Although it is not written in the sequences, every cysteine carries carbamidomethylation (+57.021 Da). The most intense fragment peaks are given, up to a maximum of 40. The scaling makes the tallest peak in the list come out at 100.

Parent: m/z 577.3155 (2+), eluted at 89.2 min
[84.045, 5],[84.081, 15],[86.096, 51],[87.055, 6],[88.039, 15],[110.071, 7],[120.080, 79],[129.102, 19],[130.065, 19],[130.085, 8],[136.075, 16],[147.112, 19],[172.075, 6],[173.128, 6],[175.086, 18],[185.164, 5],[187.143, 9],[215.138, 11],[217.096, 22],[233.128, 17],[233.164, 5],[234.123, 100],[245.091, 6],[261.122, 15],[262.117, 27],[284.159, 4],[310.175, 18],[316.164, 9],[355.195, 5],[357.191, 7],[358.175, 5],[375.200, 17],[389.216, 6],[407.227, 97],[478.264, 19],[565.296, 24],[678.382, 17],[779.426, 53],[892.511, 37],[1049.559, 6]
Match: NFLTLSAPYK
ID confidence: 99%
PTMs: none; Explained intensity: 84%; Backbone bonds with an ion: 8 of 9; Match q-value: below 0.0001; Protein's organism: Mytilus edulis; Precursor neutral mass: 1152.616 Da; Order taken from the database: N1-F2
Explained peaks:
[84.045, 5] "?",[84.081, 15] "immonium K-NH3",[86.096, 51] "immonium L/I",[87.055, 6] "a1",[88.039, 15] "?",[110.071, 7] "?",[120.080, 79] "immonium F",[129.102, 19] "y1-H2O",[130.065, 19] "?",[130.085, 8] "y1-NH3",[136.075, 16] "immonium Y",[147.112, 19] "y1",[172.075, 6] "?",[173.128, 6] "?",[175.086, 18] "?",[185.164, 5] "?",[187.143, 9] "internal-LT-CO",[215.138, 11] "internal-LT",[217.096, 22] "?",[233.128, 17] "internal-PY-CO",[233.164, 5] "?",[234.123, 100] "a2",[245.091, 6] "b2-NH3",[261.122, 15] "internal-PY",[262.117, 27] "b2",[284.159, 4] "?",[310.175, 18] "y2",[316.164, 9] "?",[355.195, 5] "?",[357.191, 7] "b3-H2O",[358.175, 5] "b3-NH3",[375.200, 17] "b3",[389.216, 6] "y3-H2O",[407.227, 97] "y3",[478.264, 19] "y4",[565.296, 24] "y5",[678.382, 17] "y6",[779.426, 53] "y7",[892.511, 37] "y8",[1049.559, 6] "?"

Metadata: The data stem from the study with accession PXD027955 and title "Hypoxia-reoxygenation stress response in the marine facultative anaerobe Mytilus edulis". This one is from Mytilus edulis. Sample conditions: material: digestive gland mitochondria; extract: phosphoprotein enrichment; treatment: normoxic control. The protease here was trypsin. Mass spectrometer: Q Exactive.